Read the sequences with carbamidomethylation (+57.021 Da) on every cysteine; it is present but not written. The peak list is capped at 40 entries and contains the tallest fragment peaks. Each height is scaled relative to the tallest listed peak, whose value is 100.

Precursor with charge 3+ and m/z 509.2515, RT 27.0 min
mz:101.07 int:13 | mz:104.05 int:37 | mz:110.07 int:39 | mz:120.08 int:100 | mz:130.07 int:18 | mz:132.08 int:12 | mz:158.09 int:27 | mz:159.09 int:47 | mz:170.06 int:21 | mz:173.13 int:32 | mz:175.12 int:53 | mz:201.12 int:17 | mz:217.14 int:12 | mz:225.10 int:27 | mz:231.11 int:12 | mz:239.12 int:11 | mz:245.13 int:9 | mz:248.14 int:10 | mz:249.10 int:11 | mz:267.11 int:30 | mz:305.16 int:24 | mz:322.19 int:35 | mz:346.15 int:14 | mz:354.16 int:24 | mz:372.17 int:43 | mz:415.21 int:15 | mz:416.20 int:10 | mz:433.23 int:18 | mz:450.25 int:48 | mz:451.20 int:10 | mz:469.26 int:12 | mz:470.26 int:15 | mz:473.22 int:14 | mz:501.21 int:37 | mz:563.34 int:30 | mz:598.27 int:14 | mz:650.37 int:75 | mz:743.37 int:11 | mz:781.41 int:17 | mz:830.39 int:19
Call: FSHEPFMSLQFR
Match probability: 99%
PTMs: none; Backbone bonds with an ion: 9 of 11; From protein: Tegument antigen (CSKR_100328, A0A8T1MJ17); Species: Clonorchis sinensis
Identified fragments:
ion	m/z
imm(Q)	101.07
imm(M)	104.05
imm(H)	110.07
imm(F)	120.08
y1-NH3	158.09
SL-CO internal	173.13
y1	175.12
SL internal	201.12
SH internal	225.10
HE-CO internal	239.12
HE-H2O internal	249.10
HE internal	267.11
y2-NH3	305.16
y2	322.19
b3-H2O	354.16
b3	372.17
y3-NH3	433.23
y3	450.25
SHEP internal	451.20
a4	473.22
b4	501.21
y4	563.34
b5	598.27
y5	650.37
y6	781.41

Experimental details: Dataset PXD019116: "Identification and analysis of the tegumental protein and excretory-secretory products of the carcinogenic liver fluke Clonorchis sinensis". The study's record names Rattus norvegicus and Clonorchis sinensis. Proteins in urea lysis buffer were acetone precipitated, reduced, alkylated and trypsin digested, then desalted on Strata X SPE. NanoLC (EASY-nLC 1000, C18) coupled to an LTQ Orbitrap Elite, data-dependent top-20 HCD. Protease: trypsin. Note that the instrument was LTQ Orbitrap Elite.